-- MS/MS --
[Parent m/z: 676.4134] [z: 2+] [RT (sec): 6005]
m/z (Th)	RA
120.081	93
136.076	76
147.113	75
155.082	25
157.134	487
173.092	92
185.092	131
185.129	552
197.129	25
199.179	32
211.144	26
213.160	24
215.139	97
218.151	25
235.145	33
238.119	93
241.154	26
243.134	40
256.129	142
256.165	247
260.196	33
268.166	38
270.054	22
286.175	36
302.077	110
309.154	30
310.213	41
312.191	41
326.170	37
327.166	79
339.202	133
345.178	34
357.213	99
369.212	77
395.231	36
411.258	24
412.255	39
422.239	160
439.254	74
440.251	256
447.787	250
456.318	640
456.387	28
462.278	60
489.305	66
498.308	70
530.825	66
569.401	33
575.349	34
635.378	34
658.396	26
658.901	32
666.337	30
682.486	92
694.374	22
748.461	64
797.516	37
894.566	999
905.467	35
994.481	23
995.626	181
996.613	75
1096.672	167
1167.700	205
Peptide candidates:
1. ALATTPDLLPVLK (high)
Chemical formula: C63H110N14O18
Precursor error: -0.0 ppm
Explained intensity: 68%
Cleavages seen: 10 of 12
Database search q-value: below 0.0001
Protein's organism: Liquorilactobacillus hordei
Observed mass: 1350.812 Da
Order not shown by the fragments: A1-L2, P10-V11
Marked peaks:
147.113: y1
155.082: internal AT-18
157.134: a2
173.092: internal AT
185.129: b2
197.129: internal PV
211.144: internal LP
213.160: internal VL
256.165: b3
260.196: y2
268.166: internal LAT-18
286.175: internal LAT
310.213: internal LPV
326.170: internal PDL
339.202: b4-18
357.213: b4
439.254: internal PDLL
440.251: b5-18
447.787: y8^2+
456.318: y4
489.305: y9-18^2+
498.308: y9^2+
569.401: y5
575.349: y11-18^2+
635.378: internal PDLLPV
682.486: y6
797.516: y7
894.566: y8
1167.700: y11

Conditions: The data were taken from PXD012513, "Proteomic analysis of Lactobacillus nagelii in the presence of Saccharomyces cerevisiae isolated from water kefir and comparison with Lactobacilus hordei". Experimental condition: organism: Liquorilactobacillus hordei; strain: TMW 1.1822; material: whole culture cells; treatment: none (single culture); time: 10 hour; medium: water kefir medium. The proteins underwent trypsin digestion. Acquisition: HCD on Q Exactive HF.